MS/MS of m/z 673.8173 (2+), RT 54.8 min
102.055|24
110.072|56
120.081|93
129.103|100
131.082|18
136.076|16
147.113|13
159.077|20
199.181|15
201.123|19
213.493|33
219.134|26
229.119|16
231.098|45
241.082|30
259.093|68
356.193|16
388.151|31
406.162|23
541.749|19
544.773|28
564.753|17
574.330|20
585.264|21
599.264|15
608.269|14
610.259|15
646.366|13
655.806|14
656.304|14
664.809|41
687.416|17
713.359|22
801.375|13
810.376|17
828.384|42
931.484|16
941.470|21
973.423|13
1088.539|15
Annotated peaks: 102.055 -> a1 | 110.072 -> H immonium | 120.081 -> F immonium | 201.123 -> y2-H2O | 219.134 -> y2 | 229.119 -> int LD | 231.098 -> a2 | 241.082 -> b2-H2O | 259.093 -> b2 | 356.193 -> y3 | 388.151 -> b3-H2O | 406.162 -> b3 | 544.773 -> y9++ | 564.753 -> b9++ | 585.264 -> y5 | 599.264 -> b10-H2O++ | 608.269 -> b10++ | 664.809 -> p-H2O++ | 713.359 -> y6 | 810.376 -> y7-H2O | 828.384 -> y7 | 941.470 -> y8 | 973.423 -> b8-H2O | 1088.539 -> y9
Suggested sequence: EEFLDKNDHSL
Chance of being right: 0.99
Elemental formula: C58H87N15O22
Calculated mass: 1345.6150 Da
Error: +3.7 ppm
Intensity explained: 67%
Bonds covered: 8 of 10
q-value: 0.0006
Order not fixed by the main ion series: N7-D8

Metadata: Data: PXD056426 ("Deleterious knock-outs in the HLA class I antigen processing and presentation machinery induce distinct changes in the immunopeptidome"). Sample: Homo sapiens. Conditions of this sample: strain: HAP1; material: cultured cells; extract: HLA class I immunopeptides (W6/32 immunoprecipitation). These peptides were analyzed without prior protease digestion. Instrument: Q Exactive HF (fragmentation by HCD).